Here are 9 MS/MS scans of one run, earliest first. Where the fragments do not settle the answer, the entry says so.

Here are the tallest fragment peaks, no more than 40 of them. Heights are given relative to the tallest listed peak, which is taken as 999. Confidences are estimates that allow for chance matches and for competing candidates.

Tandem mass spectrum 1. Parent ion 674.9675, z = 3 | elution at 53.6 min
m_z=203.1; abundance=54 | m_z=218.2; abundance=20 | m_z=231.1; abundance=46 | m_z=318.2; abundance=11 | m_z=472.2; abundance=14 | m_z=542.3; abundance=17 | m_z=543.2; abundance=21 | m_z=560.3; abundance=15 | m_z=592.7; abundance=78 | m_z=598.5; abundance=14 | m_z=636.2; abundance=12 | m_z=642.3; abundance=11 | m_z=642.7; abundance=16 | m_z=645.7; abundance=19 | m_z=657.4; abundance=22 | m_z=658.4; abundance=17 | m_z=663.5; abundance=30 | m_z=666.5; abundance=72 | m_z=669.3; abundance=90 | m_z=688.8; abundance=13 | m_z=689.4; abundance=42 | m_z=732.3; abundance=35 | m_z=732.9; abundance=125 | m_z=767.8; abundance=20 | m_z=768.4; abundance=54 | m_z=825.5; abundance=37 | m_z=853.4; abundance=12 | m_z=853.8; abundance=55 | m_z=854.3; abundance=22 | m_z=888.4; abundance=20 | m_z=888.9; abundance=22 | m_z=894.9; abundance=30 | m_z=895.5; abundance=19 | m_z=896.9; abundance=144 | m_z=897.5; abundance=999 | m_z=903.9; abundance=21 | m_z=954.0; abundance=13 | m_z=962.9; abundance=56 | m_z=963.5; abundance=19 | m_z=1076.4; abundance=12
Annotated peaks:
- y13^2, 732.3
- y16^2 +GNA, 853.8
- y17^2 +S, 896.9
- b2 +VM, 231.1
- b6-NH3, 543.2
- a2, 203.1
- precursor-H2O^3, 669.3
Leading candidate: VMSGNASSGRPMAWEEDAK - 0.90
Formula: C83H131N25O30S2
Error: -6.3 ppm

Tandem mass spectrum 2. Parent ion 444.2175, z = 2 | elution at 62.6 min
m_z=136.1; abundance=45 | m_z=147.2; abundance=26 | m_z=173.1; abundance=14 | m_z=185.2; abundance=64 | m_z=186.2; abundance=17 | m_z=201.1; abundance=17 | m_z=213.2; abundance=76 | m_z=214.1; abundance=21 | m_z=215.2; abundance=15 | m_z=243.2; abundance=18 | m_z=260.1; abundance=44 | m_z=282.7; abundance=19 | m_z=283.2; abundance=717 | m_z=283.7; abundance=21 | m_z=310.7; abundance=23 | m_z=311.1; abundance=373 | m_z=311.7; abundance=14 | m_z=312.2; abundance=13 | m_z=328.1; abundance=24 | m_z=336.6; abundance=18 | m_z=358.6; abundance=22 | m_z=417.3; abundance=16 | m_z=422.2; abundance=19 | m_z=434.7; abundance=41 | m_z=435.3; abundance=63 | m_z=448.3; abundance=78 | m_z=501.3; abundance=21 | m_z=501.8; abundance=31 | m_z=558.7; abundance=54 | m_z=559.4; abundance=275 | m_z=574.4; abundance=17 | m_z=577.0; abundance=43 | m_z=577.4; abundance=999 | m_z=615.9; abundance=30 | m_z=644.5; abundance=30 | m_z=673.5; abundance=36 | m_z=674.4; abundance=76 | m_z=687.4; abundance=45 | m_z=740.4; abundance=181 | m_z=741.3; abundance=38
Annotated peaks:
- y1 +K, 147.2
- y2 +L, 260.1
- y4 +GM, 448.3
- y5 +E, 577.4
- y6 +Y, 740.4
- b2 +FY, 311.1
- y5-H2O, 559.4
- a2, 283.2
- precursor-H2O^2, 435.3
- imm Y, 136.1
Leading candidate: FYEGMLK - 0.99
Formula: C42H62N8O11S
Error: -6.1 ppm

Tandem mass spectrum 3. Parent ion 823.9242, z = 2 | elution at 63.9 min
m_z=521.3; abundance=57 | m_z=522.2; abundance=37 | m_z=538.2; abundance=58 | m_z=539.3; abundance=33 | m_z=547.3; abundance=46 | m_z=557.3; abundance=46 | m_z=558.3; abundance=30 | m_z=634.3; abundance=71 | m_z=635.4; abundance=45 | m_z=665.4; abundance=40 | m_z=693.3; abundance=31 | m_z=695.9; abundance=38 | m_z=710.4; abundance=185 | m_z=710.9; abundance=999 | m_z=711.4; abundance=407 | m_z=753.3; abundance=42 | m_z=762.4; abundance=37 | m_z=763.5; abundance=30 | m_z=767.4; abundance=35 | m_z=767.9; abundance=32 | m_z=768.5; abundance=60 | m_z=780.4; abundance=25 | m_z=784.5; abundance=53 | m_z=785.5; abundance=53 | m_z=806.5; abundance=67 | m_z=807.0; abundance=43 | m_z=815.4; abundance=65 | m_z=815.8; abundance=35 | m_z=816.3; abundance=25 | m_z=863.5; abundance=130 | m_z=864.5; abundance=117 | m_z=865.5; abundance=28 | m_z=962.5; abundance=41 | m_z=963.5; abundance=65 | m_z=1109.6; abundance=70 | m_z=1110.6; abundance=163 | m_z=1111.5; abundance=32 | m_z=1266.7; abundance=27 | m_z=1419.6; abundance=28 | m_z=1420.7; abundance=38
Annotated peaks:
- y6, 547.3
- y7 +S, 634.3
- y8 +Q, 762.4
- y9 +T, 863.5
- y10 +V, 962.5
- y11 +F, 1109.6
- y15, 1419.6
- y15^2, 710.4
- b6, 538.2
- b8 +FV, 784.5
- b6-NH3, 521.3
Leading candidate: LNPGGVFVTQSGQAGSK - 0.99
Formula: C71H115N21O24
Error: -5.2 ppm

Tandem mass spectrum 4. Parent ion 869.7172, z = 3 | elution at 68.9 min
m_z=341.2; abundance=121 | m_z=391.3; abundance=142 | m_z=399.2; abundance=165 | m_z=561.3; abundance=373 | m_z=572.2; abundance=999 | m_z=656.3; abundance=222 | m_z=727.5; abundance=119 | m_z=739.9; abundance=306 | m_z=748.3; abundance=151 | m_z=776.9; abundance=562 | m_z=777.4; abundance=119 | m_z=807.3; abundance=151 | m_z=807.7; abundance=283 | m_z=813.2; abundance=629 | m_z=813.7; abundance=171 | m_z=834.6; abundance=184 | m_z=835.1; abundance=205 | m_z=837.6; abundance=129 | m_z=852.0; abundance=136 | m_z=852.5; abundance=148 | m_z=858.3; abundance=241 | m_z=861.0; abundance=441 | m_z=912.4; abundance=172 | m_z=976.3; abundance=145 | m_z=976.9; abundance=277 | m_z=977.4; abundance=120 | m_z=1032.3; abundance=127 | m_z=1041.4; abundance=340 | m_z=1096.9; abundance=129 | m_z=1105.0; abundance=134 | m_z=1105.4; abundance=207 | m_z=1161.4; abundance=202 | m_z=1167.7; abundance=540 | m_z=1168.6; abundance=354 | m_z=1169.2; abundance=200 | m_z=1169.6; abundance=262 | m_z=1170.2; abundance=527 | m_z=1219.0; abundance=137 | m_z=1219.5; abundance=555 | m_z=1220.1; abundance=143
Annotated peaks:
- y5, 561.3
- y16^2, 912.4
- y17^2 +E, 976.9
- y18^2 +E, 1041.4
- y19^2 +Q, 1105.4
- y21^2 +VE, 1219.5
- y21^3, 813.2
- b4, 399.2
- b6 +QE, 656.3
Leading candidate: AVVEQEEDDDVHDGPPQWPDTTK - 0.90
Formula: C111H163N29O44
Error: -4.3 ppm

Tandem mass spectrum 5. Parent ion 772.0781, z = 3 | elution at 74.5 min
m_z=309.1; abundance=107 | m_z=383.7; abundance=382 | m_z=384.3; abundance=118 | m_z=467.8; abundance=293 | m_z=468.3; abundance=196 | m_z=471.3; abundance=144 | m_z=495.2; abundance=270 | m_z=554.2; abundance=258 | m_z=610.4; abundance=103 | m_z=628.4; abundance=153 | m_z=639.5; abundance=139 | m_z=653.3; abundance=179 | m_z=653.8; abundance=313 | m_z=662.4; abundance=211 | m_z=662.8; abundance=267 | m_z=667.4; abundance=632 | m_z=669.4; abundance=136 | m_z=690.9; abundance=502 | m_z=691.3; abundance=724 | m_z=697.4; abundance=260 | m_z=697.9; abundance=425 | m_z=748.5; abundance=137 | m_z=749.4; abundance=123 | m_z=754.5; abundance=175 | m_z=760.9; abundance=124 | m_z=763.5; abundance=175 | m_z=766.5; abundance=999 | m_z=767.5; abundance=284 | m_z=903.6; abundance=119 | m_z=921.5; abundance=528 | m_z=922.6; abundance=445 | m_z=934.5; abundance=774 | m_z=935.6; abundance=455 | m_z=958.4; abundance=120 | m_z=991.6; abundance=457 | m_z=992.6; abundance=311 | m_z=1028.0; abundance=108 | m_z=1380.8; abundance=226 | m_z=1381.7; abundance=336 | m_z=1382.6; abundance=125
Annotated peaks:
- y5, 471.3
- y7 +PT, 669.4
- y8 +P, 766.5
- y8^2, 383.7
- y10 +PA, 934.5
- y10^2, 467.8
- y11 +G, 991.6
- y15^2, 697.4
- b8, 921.5
- b12^2, 662.8
- b13 +G, 1380.8
- b13^2, 691.3
- y8-H2O, 748.5
- b8-H2O, 903.6
- b12-H2O^2, 653.3
- y21^2 or b20^2, 1028.0
- y8 isotope, 767.5
- y10 isotope, 935.6
- y11 isotope, 992.6
Leading candidate: IFLHHSSVPFSAGPAPPTPIGGK - 0.90
Formula: C109H164N28O28
Error: -6.3 ppm

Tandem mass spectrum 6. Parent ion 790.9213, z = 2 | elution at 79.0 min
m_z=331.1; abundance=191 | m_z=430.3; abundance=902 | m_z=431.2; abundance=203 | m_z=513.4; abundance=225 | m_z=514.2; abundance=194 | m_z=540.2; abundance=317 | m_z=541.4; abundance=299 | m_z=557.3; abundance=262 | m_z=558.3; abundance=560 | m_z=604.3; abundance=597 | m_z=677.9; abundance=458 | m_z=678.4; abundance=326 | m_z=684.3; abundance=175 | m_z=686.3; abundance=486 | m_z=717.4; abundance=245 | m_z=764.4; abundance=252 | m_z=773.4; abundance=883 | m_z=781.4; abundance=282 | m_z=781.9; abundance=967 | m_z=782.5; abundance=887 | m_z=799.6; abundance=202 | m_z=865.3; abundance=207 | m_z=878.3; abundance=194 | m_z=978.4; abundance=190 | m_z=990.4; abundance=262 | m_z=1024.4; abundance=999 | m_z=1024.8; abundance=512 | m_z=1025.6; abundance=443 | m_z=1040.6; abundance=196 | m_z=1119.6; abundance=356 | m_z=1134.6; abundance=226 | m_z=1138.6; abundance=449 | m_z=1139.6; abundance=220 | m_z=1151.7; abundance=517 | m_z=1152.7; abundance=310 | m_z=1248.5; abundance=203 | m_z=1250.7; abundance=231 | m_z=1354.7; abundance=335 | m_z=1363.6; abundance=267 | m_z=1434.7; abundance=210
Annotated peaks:
- y3 +PWK, 430.3
- y4 +Q, 558.3
- y5 +Q, 686.3
- y6 +L, 799.6
- y8 +PQ, 1024.4
- y9 +N, 1138.6
- y11 +SE, 1354.7
- y11^2, 677.9
- b5, 557.3
- b10, 1151.7
- b12 +PW, 1434.7
- b7-H2O, 764.4
- b10-NH3, 1134.6
- y4-H2O or b5-NH3, 540.2
- precursor-H2O^2, 781.9
- y3 isotope, 431.2
- y9 isotope, 1139.6
- b10 isotope, 1152.7
Leading candidate: LLSENPQLQQPWK - 0.99
Formula: C72H113N19O21
Error: -4.9 ppm

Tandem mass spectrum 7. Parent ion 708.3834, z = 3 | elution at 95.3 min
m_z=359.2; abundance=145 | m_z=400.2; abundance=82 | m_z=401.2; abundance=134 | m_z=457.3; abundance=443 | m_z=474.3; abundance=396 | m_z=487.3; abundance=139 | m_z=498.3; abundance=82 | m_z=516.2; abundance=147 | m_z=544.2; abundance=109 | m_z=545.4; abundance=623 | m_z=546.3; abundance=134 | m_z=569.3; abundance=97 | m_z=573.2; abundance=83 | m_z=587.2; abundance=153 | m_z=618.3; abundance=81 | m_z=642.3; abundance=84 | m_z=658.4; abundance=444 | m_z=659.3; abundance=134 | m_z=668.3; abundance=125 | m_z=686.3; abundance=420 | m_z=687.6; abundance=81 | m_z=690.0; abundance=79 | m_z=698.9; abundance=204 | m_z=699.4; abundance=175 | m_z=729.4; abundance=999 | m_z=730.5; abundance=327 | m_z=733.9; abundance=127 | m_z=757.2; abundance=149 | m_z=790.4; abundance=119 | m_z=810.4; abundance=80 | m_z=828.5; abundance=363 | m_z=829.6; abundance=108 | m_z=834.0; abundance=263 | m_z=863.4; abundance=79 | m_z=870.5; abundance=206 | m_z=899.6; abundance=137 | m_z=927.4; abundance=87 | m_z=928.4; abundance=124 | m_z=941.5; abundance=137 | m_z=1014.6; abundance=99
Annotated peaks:
- y3 +PQR, 400.2
- y4 +G, 457.3
- y5 +S, 544.2
- b4, 359.2
- b7 +ALV, 642.3
- b8 +S, 729.4
- b9 +V, 828.5
- b17^2, 733.9
- b18^2 +L, 790.4
- b19^2 +S, 834.0
- b9-H2O, 810.4
- b8 isotope, 730.5
- b9 isotope, 829.6
Leading candidate: TAEGALVSVPASAGALALSGPQR - 0.90
Formula: C91H155N27O31
Error: -4.6 ppm

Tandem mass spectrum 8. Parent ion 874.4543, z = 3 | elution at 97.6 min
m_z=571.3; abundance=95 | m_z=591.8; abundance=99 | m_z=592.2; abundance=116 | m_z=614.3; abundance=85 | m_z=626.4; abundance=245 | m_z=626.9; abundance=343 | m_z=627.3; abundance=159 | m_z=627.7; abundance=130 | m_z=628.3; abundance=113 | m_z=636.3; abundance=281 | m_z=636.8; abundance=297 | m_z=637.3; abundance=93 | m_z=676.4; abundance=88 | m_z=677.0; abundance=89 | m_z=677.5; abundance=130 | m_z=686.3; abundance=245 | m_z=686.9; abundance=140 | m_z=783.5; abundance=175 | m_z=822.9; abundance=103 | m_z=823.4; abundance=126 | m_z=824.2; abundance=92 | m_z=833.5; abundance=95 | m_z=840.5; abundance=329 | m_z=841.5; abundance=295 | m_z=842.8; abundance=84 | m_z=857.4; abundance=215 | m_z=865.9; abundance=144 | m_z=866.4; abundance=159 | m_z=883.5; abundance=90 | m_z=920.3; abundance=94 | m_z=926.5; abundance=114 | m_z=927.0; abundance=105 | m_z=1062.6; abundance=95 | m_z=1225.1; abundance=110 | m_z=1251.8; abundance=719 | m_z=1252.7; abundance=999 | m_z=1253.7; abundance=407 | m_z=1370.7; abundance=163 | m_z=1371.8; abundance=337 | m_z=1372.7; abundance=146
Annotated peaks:
- y7, 783.5
- y8 +G, 840.5
- y12, 1251.8
- y12^2, 626.4
- b13^2, 636.3
- b14 +V, 1370.7
- b19^2, 920.3
- b14-H2O^2, 677.0
- y6 or b14^2, 686.3
Leading candidate: IGSHSFDANATVAVPNSLGPGELLVR - 0.60; else none of these - 0.40

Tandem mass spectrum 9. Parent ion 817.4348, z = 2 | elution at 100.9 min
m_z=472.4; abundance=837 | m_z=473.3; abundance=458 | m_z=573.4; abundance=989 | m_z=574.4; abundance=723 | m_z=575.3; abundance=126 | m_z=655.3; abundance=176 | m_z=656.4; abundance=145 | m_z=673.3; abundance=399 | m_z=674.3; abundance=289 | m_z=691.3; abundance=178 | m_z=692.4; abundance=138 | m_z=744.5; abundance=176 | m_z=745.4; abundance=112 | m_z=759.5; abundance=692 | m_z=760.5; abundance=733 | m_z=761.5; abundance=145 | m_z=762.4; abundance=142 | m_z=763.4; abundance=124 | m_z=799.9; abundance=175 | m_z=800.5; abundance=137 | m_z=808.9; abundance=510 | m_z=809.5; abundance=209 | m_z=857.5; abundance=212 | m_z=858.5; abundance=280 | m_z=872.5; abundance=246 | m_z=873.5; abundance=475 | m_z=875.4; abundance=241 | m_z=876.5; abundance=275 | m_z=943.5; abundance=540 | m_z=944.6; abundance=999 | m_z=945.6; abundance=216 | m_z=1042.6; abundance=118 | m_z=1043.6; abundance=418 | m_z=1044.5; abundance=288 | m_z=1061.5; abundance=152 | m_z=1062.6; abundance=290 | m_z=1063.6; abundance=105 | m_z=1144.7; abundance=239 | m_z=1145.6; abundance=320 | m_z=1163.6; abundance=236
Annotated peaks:
- y4, 472.4
- y5 +T, 573.4
- y6 +W, 759.5
- y7 +L, 872.5
- y8 +A, 943.5
- y9 +V, 1042.6
- b8, 691.3
- b10 +AL, 875.4
- b11 +W, 1061.5
- b8-H2O, 673.3
- b10-H2O, 857.5
- b11-H2O, 1043.6
- b12-H2O, 1144.7
- b9-H2O or y14-H2O^2, 744.5
- b11-H2O isotope, 1044.5
Leading candidate: AGFGGTTVALWTPVTR - 0.90
Formula: C75H116N20O21
Error: -4.5 ppm

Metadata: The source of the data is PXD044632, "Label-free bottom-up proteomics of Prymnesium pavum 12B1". The sample originates from Prymnesium parvum. The sample: strain: 12B1; material: lyophilized cell pellet; extract: tryptic peptides (urea/SDS lysate). The proteins underwent trypsin digestion. Which instrument and fragmentation? Orbitrap Fusion and CID. Low-resolution MS/MS; allow 0.5 m/z on fragment masses.